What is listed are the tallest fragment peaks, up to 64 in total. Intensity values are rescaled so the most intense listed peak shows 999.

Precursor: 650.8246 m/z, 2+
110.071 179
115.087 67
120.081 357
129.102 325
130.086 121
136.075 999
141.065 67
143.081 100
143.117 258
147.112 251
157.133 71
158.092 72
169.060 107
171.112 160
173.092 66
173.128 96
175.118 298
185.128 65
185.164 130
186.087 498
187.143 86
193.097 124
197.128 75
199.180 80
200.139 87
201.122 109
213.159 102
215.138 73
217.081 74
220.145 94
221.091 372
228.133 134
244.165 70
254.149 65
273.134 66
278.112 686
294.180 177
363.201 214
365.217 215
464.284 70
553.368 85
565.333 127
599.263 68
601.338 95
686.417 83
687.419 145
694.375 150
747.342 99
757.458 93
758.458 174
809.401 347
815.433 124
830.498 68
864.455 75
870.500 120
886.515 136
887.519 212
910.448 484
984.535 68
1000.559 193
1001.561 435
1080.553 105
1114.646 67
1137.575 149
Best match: YGGLTN[Deamidated]ETVAFK, 0.99
Chemical formula: C59H89N13O20; Monoisotopic mass: 1299.6347 Da; Matched intensity: 56%; Bonds covered: 11 of 11; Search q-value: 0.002; Measured neutral mass: 1299.635 Da; Stretches of unproven order: none
Ion assignments:
120.08,Imm-F
129.10,y1-H2O
130.09,y1-NH3
136.08,Imm-Y
143.12,int GL-CO
147.11,y1
171.11,int GL
173.13,int TV-CO
187.14,int LT-CO
193.10,a2
197.13,int LT-H2O
201.12,int TV
215.14,int LT
217.08,int TN[Deamidated]
221.09,b2
228.13,int GGL
278.11,b3
294.18,y2
365.22,y3
464.28,y4
565.33,y5
694.38,y6
809.40,y7
910.45,y8
1080.55,y10
1137.58,y11

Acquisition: Conditions of this sample: organism: Homo sapiens; material: ancient dental calculus; protein fraction: insoluble (GuHCl). For digestion, trypsin was used.